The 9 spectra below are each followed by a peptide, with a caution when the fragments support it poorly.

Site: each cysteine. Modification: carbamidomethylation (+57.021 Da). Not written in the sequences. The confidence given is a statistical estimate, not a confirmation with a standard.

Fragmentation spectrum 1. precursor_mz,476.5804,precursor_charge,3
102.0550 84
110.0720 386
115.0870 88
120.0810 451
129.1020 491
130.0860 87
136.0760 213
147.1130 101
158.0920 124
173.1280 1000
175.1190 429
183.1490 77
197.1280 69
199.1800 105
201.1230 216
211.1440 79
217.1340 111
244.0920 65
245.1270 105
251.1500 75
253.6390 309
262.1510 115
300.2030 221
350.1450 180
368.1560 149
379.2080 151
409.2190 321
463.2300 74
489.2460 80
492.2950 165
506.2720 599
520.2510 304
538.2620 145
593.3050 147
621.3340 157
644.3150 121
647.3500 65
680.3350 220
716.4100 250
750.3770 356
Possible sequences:
- ETHLGPLSSPFSR: 99%
Modified residues: none
Precursor mass error: -0.8 ppm
Explained intensity: 67%
Assigned peaks:
| m/z | ion |
|---|---|
| 102.0550 | a_1 |
| 110.0720 | immonium H |
| 120.0810 | immonium F |
| 158.0920 | y_1-NH3 |
| 173.1280 | internal LS-CO |
| 175.1190 | y_1 |
| 183.1490 | internal PL-CO |
| 201.1230 | internal LS |
| 211.1440 | internal PL |
| 245.1270 | y_2-NH3 |
| 251.1500 | internal HL |
| 253.6390 | y_4++ |
| 262.1510 | y_2 |
| 350.1450 | b_3-H2O |
| 368.1560 | b_3 |
| 409.2190 | y_3 |
| 463.2300 | b_4-H2O |
| 489.2460 | y_4-NH3 |
| 506.2720 | y_4 |
| 520.2510 | b_5-H2O |
| 538.2620 | b_5 |
| 593.3050 | y_5 |
| 680.3350 | y_6 |

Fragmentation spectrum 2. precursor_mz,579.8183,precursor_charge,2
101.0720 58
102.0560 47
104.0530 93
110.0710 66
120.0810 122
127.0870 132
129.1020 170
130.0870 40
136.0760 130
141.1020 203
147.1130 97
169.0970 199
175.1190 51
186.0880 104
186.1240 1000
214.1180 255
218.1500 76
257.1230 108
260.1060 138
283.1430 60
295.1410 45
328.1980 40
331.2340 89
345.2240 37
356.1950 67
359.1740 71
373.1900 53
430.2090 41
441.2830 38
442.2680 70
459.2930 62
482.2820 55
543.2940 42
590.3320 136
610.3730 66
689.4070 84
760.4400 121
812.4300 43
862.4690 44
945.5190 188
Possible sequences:
- NVGQAVMQLAK: 99%
Modified residues: none
Precursor mass error: -0.5 ppm
Explained intensity: 70%
Assigned peaks:
| m/z | ion |
|---|---|
| 101.0720 | immonium Q |
| 104.0530 | immonium M |
| 129.1020 | y_1-H2O |
| 130.0870 | y_1-NH3 |
| 147.1130 | y_1 |
| 186.0880 | internal GQ |
| 186.1240 | a_2 |
| 214.1180 | b_2 |
| 218.1500 | y_2 |
| 257.1230 | internal GQA |
| 260.1060 | internal MQ |
| 331.2340 | y_3 |
| 356.1950 | internal VGQA |
| 359.1740 | internal VMQ |
| 373.1900 | internal MQL |
| 430.2090 | internal QAVM |
| 441.2830 | y_4-H2O |
| 442.2680 | y_4-NH3 |
| 459.2930 | y_4 |
| 590.3320 | y_5 |
| 689.4070 | y_6 |
| 760.4400 | y_7 |
| 945.5190 | y_9 |

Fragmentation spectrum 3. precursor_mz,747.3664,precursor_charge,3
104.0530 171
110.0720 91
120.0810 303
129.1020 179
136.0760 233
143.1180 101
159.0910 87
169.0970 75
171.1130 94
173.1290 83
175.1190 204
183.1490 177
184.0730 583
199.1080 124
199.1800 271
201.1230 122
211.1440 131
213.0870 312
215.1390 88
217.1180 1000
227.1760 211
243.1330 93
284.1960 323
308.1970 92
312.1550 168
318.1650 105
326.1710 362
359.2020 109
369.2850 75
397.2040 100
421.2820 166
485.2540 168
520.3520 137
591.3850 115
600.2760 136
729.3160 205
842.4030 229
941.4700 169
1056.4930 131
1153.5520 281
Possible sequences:
- MMSDIAPIDLPDVIEDFYR: 90%
Modified residues: none
Precursor mass error: +10.4 ppm
Explained intensity: 35%
Assigned peaks:
| m/z | ion |
|---|---|
| 104.0530 | immonium M |
| 120.0810 | immonium F |
| 136.0760 | immonium Y |
| 175.1190 | y_1 |
| 312.1550 | internal PDV |
| 326.1710 | internal PID |
| 485.2540 | y_3 |
| 600.2760 | y_4 |
| 729.3160 | y_5 |
| 842.4030 | y_6 |
| 941.4700 | y_7 |
| 1056.4930 | y_8 |
| 1153.5520 | y_9 |

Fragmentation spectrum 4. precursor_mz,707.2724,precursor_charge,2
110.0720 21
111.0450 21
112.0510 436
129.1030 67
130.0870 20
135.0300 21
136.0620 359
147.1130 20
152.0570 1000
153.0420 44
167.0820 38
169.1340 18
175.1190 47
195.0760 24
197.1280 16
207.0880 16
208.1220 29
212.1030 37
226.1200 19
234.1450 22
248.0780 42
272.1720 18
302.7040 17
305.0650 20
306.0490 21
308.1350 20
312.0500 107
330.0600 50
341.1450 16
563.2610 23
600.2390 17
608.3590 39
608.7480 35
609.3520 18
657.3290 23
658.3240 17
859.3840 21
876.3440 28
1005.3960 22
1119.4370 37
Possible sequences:
- VPNES(ph)EDEQMR: 90%
Modified residues: phosphorylation on S5
Precursor mass error: +1.6 ppm
Explained intensity: 8%
Assigned peaks:
| m/z | ion |
|---|---|
| 169.1340 | a_2 |
| 175.1190 | y_1 |
| 197.1280 | b_2 |
| 563.2610 | y_4 |
| 608.7480 | y_10-H3PO4++ |
| 876.3440 | y_7-H3PO4 |
| 1005.3960 | y_8-H3PO4 |
| 1119.4370 | y_9-H3PO4 |

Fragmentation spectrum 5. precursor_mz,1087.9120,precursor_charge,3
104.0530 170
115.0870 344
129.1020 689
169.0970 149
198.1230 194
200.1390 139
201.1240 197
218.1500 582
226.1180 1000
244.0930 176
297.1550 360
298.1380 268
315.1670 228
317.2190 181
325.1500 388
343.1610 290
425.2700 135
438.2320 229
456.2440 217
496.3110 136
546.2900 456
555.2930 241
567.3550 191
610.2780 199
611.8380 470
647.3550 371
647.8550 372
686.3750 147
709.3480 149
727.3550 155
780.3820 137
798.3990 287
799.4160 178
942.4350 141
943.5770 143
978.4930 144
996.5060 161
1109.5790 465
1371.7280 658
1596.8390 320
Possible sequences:
- EGGVLGDVAPTILAAMGLPQPAEMTGQNLLVKA: 90%
Modified residues: none
Precursor mass error: -0.2 ppm
Explained intensity: 67%
Assigned peaks:
| m/z | ion |
|---|---|
| 104.0530 | immonium M |
| 169.0970 | internal AP |
| 198.1230 | internal PQ-CO |
| 200.1390 | y_2-H2O |
| 201.1240 | y_2-NH3 |
| 218.1500 | y_2 |
| 226.1180 | internal PQ |
| 244.0930 | b_3 |
| 297.1550 | internal QPA |
| 298.1380 | internal PAE |
| 315.1670 | a_4 |
| 317.2190 | y_3 |
| 325.1500 | b_4-H2O |
| 343.1610 | b_4 |
| 438.2320 | b_5-H2O |
| 456.2440 | b_5 |
| 496.3110 | internal PTILA |
| 610.2780 | b_7-H2O |
| 686.3750 | y_13++ |
| 709.3480 | b_8-H2O |
| 727.3550 | b_8 |
| 780.3820 | b_9-H2O |
| 798.3990 | b_9 |
| 978.4930 | b_11-H2O |
| 996.5060 | b_11 |
| 1109.5790 | b_12 |
| 1371.7280 | y_13 |
| 1596.8390 | y_15 |

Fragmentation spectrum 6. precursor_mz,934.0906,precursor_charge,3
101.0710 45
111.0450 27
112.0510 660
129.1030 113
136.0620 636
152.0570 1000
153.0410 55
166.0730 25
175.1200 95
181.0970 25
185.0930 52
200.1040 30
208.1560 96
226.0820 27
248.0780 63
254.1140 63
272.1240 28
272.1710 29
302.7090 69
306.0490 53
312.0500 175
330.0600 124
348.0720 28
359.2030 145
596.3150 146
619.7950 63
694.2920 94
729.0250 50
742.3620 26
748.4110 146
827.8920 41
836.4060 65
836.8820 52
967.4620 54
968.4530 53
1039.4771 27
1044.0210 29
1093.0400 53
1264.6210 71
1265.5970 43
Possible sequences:
- KPNDQQQEAQAAEPTVNQEPAS(ph)PSR: 90%
Modified residues: phosphorylation on S22
Precursor mass error: +1.4 ppm
Explained intensity: 17%
Assigned peaks:
| m/z | ion |
|---|---|
| 101.0710 | immonium Q |
| 175.1200 | y_1 |
| 359.2030 | y_3 |
| 596.3150 | y_6-H3PO4 |
| 619.7950 | b_11++ |
| 694.2920 | y_6 |
| 967.4620 | y_9-H3PO4 |
| 968.4530 | b_8 |
| 1039.4771 | b_9 |
| 1264.6210 | y_12-H3PO4 |

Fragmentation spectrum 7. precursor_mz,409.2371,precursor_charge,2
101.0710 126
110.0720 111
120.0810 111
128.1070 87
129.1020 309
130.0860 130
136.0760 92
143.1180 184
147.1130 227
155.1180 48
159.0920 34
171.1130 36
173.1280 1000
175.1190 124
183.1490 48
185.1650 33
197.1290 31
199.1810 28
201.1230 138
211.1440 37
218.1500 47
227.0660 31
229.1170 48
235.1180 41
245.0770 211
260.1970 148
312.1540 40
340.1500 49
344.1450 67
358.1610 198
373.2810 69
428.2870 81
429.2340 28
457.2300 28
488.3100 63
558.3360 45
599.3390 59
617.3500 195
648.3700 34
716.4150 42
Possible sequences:
- TVEDLIK: 95%
Modified residues: none
Precursor mass error: +0.4 ppm
Explained intensity: 68%
Assigned peaks:
| m/z | ion |
|---|---|
| 129.1020 | y_1-H2O |
| 130.0860 | y_1-NH3 |
| 147.1130 | y_1 |
| 173.1280 | a_2 |
| 201.1230 | b_2 |
| 227.0660 | internal ED-H2O |
| 229.1170 | internal VE |
| 245.0770 | internal ED |
| 260.1970 | y_2 |
| 312.1540 | b_3-H2O |
| 340.1500 | internal EDL-H2O |
| 344.1450 | internal VED |
| 358.1610 | internal EDL |
| 373.2810 | y_3 |
| 457.2300 | internal VEDL |
| 488.3100 | y_4 |
| 599.3390 | y_5-H2O |
| 617.3500 | y_5 |
| 716.4150 | y_6 |

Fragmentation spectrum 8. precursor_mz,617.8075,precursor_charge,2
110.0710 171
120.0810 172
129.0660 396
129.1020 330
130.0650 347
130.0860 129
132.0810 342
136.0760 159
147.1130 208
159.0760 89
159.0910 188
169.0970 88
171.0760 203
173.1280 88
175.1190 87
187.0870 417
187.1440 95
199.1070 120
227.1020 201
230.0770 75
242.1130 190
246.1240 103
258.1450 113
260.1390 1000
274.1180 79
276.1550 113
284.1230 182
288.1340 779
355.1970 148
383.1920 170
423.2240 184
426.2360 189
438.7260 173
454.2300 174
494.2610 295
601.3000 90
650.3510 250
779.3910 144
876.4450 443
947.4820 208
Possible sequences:
- TWAPEGVAFEK: 99%
Modified residues: none
Precursor mass error: -2.1 ppm
Explained intensity: 64%
Assigned peaks:
| m/z | ion |
|---|---|
| 120.0810 | immonium F |
| 129.1020 | y_1-H2O |
| 130.0860 | y_1-NH3 |
| 147.1130 | y_1 |
| 159.0910 | immonium W |
| 169.0970 | internal AP |
| 199.1070 | internal PE-CO |
| 227.1020 | internal PE |
| 258.1450 | y_2-H2O |
| 260.1390 | a_2 |
| 276.1550 | y_2 |
| 284.1230 | internal PEG |
| 288.1340 | b_2 |
| 383.1920 | internal PEGV |
| 423.2240 | y_3 |
| 438.7260 | y_8++ |
| 454.2300 | internal PEGVA |
| 494.2610 | y_4 |
| 601.3000 | internal PEGVAF |
| 650.3510 | y_6 |
| 779.3910 | y_7 |
| 876.4450 | y_8 |
| 947.4820 | y_9 |

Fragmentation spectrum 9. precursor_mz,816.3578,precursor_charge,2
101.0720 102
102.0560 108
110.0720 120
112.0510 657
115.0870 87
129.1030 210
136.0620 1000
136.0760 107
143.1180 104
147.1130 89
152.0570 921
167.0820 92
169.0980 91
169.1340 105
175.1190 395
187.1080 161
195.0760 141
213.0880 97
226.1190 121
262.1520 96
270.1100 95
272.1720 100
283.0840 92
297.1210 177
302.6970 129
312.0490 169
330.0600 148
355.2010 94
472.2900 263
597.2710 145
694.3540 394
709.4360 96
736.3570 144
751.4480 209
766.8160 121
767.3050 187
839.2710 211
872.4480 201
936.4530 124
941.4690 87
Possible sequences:
- VGDGS(ph)VSTPVT(ph)PISR: 30%
- VGDGSVST(ph)PVT(ph)PISR: 25%
- VGDGSVS(ph)TPVT(ph)PISR: 20%
The fragments leave the site open.
Assigned peaks (first sequence):
| m/z | ion |
|---|---|
| 129.1030 | a_2 |
| 175.1190 | y_1 |
| 262.1520 | y_2 |
| 472.2900 | y_4 |
| 751.4480 | y_7-H3PO4 |
| 766.8160 | y_14++ |

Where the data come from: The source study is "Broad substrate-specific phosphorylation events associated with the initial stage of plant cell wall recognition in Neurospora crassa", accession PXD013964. In terms of species, the sample is from Neurospora crassa. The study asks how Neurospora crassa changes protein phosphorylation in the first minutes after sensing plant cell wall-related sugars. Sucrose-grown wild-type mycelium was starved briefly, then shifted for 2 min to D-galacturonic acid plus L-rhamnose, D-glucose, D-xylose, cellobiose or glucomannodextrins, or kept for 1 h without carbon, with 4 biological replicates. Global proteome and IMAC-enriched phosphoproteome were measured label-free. Digestion of the proteins employed trypsin. Analysis was carried out on Q Exactive.